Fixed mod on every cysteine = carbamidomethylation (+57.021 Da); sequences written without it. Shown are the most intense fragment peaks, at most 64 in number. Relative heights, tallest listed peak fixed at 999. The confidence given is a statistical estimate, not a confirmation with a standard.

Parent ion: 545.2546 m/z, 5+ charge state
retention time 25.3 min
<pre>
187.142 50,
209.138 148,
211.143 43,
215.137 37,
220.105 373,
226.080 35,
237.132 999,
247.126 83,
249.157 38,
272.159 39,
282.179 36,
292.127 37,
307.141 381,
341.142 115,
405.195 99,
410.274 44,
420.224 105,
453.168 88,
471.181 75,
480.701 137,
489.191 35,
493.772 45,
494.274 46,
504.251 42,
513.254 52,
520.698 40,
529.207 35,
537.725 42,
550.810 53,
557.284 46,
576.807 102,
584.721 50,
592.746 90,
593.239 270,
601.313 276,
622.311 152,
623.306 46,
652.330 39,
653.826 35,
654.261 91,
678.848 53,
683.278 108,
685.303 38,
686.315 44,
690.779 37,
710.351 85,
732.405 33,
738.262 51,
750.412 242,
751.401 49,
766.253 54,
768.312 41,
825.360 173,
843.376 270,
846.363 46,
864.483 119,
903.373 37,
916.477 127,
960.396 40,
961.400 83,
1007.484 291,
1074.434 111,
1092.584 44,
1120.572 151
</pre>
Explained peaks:
mz,ion
237.13,b2
307.14,y2
593.24,y10-NH3 2+
622.31,b12 2+
209.14,a2
480.70,y8 2+
341.14,int(PGAD)
1074.43,y9
683.28,y11 2+
420.22,y3
592.75,y10-H2O 2+
961.40,y16 2+
678.85,b13 2+
557.28,y4
494.27,b10 2+ iso1
846.36,y6
493.77,b10 2+
410.27,int(PLAK)
686.32,y5
211.14,int(PL)
537.73,y9 2+
960.40,y8
903.37,y7
215.14,b4-H2O 2+
292.13,int(YQ)
282.18,int(PLA)
529.21,y9-NH3 2+
Assignment: VHPLAKPGADPCLYQNGGCEHICK selected as M+1
ID confidence: likely, 65%
Alternatives: VHPLAKPGADPCLYQ[Deamidated]NGGCEHICK (unlikely, 20%)
The 1 Da shift has two readings: isotope or deamidation.
Protein match: Pro-epidermal growth factor (EGF, P01133); Residues: 734-757

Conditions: Organism: Homo sapiens. Experimental condition: material: urine; method: MStern blot, Q Exactive, 75 min gradient, DDA. Fragmentation method: HCD.